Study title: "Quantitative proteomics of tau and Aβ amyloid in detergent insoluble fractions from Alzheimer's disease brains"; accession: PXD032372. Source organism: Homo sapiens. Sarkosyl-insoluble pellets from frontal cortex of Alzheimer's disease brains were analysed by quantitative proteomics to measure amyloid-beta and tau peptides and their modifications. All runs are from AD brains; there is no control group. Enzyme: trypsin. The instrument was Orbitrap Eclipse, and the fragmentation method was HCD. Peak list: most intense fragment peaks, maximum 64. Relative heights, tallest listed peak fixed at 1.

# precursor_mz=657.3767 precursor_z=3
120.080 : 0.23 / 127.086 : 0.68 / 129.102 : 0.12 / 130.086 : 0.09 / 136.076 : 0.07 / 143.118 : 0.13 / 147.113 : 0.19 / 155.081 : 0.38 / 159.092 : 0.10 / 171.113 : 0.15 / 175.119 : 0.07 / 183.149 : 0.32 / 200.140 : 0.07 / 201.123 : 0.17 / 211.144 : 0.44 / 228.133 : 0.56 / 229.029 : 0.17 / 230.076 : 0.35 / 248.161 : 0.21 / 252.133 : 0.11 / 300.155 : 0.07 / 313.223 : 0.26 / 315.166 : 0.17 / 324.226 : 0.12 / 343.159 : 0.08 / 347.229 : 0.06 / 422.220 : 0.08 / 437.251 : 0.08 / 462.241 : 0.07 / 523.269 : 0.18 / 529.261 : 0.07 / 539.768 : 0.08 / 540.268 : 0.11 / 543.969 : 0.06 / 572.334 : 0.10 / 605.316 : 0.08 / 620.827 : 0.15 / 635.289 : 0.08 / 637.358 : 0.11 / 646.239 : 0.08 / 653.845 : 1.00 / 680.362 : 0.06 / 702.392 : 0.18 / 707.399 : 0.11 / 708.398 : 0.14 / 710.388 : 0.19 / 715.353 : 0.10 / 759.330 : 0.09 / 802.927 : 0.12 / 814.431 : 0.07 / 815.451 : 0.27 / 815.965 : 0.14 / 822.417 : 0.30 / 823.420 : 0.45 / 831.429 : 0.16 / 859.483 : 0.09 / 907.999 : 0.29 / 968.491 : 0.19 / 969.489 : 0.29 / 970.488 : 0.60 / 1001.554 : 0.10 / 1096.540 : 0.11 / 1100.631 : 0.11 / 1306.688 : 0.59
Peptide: IGGLPLIPIQHEGNATLAR
Confidence: 99%
Formula: C88H148N26O25 | Calculated monoisotopic mass: 1969.1109 Da | Bond coverage: 11 of 18 | Source protein: Arf-GAP with Rho-GAP domain, ANK repeat and PH domain-containing protein 2 (ARAP2, Q8WZ64) | Protein's organism: Homo sapiens | Order not shown by the fragments: I1-G2, P5-L6, G13-A18
Fragment annotation: a2 at 143.118, b2 at 171.113, y1 at 175.119, a3 at 200.140, b3 at 228.133, internal LPL at 324.226, y10-H2O++ at 539.768, y10-NH3++ at 540.268, y11++ at 605.316, y12++ at 653.845, y7 at 702.392, y13++ at 710.388, y15++ at 815.451, y8 at 831.429, y9 at 968.491, y10 at 1096.540, y12 at 1306.688
Likely interfering peptide: GGDLFDAITSSTK, 2+, precursor 656.33. Ions: y1 at 147.113, b3 at 230.076, y2 at 248.161, b4 at 343.159, y4 at 422.220, y5 at 523.269, y8 at 822.417, y9 at 969.489